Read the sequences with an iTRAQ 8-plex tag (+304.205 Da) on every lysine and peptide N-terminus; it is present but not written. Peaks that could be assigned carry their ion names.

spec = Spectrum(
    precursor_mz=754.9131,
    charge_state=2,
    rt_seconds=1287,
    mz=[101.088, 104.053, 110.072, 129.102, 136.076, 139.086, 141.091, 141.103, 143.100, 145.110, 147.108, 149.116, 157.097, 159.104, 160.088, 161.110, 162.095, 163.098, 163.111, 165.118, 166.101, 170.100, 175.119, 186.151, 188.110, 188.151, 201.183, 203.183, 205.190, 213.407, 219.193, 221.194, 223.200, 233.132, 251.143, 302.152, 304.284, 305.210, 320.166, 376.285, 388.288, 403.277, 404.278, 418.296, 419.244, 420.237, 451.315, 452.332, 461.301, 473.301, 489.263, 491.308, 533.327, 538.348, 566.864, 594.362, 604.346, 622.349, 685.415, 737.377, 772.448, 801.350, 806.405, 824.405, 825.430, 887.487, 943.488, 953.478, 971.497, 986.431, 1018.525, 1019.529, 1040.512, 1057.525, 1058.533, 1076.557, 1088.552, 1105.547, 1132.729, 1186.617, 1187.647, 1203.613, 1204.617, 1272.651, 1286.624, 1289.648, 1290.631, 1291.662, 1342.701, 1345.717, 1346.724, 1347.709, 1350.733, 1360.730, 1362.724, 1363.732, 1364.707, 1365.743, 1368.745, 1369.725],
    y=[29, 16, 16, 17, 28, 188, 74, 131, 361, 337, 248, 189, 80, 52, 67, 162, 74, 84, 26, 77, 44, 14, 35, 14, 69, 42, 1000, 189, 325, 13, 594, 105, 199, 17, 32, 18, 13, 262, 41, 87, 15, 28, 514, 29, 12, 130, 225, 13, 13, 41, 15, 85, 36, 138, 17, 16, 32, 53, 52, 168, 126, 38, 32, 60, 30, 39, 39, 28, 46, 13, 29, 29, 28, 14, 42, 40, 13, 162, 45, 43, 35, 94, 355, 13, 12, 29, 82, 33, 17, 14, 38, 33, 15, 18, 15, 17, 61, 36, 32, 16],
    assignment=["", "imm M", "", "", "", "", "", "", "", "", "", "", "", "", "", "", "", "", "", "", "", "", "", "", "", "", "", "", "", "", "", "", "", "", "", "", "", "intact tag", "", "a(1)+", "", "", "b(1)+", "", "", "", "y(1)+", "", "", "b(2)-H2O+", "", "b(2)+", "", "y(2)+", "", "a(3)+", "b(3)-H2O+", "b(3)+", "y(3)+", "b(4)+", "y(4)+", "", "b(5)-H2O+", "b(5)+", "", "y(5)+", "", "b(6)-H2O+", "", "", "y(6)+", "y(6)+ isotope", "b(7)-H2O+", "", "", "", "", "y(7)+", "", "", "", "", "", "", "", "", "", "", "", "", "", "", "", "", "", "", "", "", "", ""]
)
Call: VSMDSFSK 99%
Modified residues: only the fixed ones | Monoisotopic mass: 1507.8166 Da | Explained intensity: 25% | Residues whose order the peaks leave open: none

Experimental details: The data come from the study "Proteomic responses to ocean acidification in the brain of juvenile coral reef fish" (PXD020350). The sample was taken from Acanthochromis polyacanthus. Digestion protease: trypsin. The peptides were measured on Q Exactive HF.